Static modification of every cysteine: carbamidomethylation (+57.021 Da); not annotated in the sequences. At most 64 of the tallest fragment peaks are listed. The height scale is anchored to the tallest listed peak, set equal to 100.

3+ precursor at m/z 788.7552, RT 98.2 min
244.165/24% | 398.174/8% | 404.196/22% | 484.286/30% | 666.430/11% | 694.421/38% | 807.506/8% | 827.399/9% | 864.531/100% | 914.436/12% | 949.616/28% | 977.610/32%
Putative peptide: RVEVPILGIVENMSYFLCPK [probable]
PTMs: only the fixed ones | Mass error: +2.4 ppm | Explained intensity: 97% | Backbone bonds with an ion: 9 of 19 | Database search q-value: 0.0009 | Precursor neutral mass: 2363.244 Da
Fragment matches:
864.531 b8
694.421 b6
977.610 b9
484.286 b4
949.616 a9
244.165 y2
404.196 y3
914.436 y7
666.430 a6
827.399 y6
807.506 b7

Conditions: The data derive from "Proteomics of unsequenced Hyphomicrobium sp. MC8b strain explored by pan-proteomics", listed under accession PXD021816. The sample was obtained from Hyphomicrobium sp. MC8b. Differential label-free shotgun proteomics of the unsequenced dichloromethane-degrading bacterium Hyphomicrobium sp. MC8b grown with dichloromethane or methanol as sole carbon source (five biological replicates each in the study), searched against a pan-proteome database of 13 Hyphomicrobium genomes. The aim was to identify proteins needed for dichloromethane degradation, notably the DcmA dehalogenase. Peptides were produced with trypsin as the protease. The mass spectrometer was Q Exactive HF.